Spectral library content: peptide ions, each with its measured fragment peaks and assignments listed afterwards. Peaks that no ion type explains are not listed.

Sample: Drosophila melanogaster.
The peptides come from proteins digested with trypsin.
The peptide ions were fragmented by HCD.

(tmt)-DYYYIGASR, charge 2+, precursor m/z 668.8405
112.087; 0.09 imm(R-NH3)
136.076; 1.00 imm(Y)
143.118; 0.09 int(IG-CO)
158.093; 0.29 y1-NH3+
171.113; 0.07 int(IG)
175.119; 0.45 y1+
230.170; 0.52 intact tag
245.125; 0.15 y2-NH3+
299.139; 0.35 int(YY-CO)
327.134; 0.30 int(YY)
334.176; 0.06 int(YIG)
345.197; 0.42 b1+
373.183; 0.06 y4-NH3+
390.210; 0.07 y4+
480.265; 0.19 a2+
490.198; 0.06 int(YYY)
503.294; 0.05 y5+
508.261; 0.34 b2+
643.330; 0.15 a3+
671.325; 0.57 b3+
806.392; 0.09 a4+
834.387; 0.23 b4+
992.484; 0.14 y8+
Reliability: secure, 99%

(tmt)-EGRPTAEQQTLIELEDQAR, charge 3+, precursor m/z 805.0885
112.087; 0.09 imm(R-NH3)
158.093; 0.16 y1-NH3+
175.119; 0.61 y1+
215.139; 0.16 int(TL)
230.170; 0.21 intact tag
243.134; 0.18 int(IE)
244.093; 0.08 int(DQ)
246.157; 0.11 y2+
286.672; 0.09 b3++
357.189; 0.09 y3-NH3+
359.213; 0.10 b1+
374.215; 1.00 y3+
485.763; 0.32 b7++
489.243; 0.25 y4+
549.792; 0.24 b8++
555.311; 0.21 b3-NH3+
613.822; 0.58 b9++
618.285; 0.17 y5+
655.341; 0.31 b10-H2O++
664.346; 0.82 b10++
711.882; 0.16 b11-H2O++
720.888; 0.76 b11++
731.370; 0.42 y6+
753.412; 0.15 b5-NH3+
777.430; 0.32 b12++
799.088; 0.14 prec-H2O+++
824.449; 0.21 b6-NH3+
841.952; 0.51 b13++
842.401; 0.10 y7-H2O+
860.412; 0.61 y7+
898.494; 0.10 b14++
953.492; 0.23 b7-NH3+
970.519; 0.12 b7+
973.497; 0.66 y8+
1020.529; 0.21 b16++
1028.030; 0.16 y18++
1081.552; 0.09 b8-NH3+
1086.582; 0.40 y9+
1098.578; 0.13 b8+
1187.629; 0.37 y10+
1315.688; 0.12 y11+
1412.774; 0.10 a11+
1440.768; 0.08 b11+
1443.748; 0.11 y12+
1841.928; 0.12 y16+
Reliability: secure, 99%

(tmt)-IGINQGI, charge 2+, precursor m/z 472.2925
132.102; 0.21 y1+
158.092; 0.01 int(QG-CO)
171.113; 0.03 y2-H2O+
186.088; 0.02 int(QG)
189.124; 0.13 y2+
228.135; 0.01 int(IN)
230.170; 0.22 intact tag
243.109; 0.03 int(NQ)
299.172; 0.05 y3-H2O+
315.260; 0.13 a1+
343.255; 0.21 b1+
372.281; 0.03 a2+
400.277; 1.00 b2+
485.366; 0.28 a3+
513.361; 0.58 b3+
599.410; 0.10 a4+
627.405; 0.43 b4+
727.469; 0.05 a5+
755.464; 0.05 b5+
795.459; 0.03 b6-NH3+
812.484; 0.04 b6+
Reliability: secure, 99%